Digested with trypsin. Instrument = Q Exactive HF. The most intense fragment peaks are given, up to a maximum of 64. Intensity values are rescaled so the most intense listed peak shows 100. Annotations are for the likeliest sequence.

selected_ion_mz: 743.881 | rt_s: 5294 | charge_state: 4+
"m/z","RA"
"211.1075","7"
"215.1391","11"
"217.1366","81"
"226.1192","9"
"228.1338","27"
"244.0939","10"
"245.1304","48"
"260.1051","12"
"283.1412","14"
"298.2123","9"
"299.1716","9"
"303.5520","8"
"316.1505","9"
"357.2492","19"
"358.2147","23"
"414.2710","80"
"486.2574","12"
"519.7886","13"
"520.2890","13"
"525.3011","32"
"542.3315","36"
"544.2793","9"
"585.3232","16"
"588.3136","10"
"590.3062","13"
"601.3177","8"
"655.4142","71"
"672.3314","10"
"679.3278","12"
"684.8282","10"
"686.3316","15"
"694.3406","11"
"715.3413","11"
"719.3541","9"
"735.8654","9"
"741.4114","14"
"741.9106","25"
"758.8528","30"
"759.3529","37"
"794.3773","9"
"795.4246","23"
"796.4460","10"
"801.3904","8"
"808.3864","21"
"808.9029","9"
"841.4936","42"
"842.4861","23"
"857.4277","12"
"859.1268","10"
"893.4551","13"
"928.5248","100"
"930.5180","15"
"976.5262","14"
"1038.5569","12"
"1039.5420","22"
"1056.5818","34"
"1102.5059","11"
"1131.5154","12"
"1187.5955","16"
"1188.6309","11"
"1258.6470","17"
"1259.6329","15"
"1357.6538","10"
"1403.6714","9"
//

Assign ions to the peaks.
mz,ion
357.2492,y3 +PLK
414.2710,y4 +G
542.3315,y5 +Q
655.4142,y6 +L
841.4936,y7 +W
928.5248,y8 +S
1056.5818,y9 +Q
245.1304,b2 +ML
358.2147,b3 +L
544.2793,b5 +AD
672.3314,b6 +Q
857.4277,b8 +GQ
1258.6470,b11 +SWK
694.3406,b12(2+) +E
758.8528,b13(2+) +E
808.3864,b14(2+) +V
893.4551,b16(2+) +VA
525.3011,y5-NH3
1038.5569,y9-H2O
1039.5420,y9-NH3
519.7886,y9-H2O(2+)
520.2890,y9-NH3(2+)
217.1366,a2
244.0939,internal-DQ
260.1051,internal-MQ
283.1412,internal-QGP
298.2123,internal-LLA
299.1716,internal-LQG
486.2574,internal-KEEV
759.3529,b13(2+)+i

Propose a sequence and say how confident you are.
MLLADQGQSWKEEVVAMQSWLQGPLK
Estimated probability: 0.99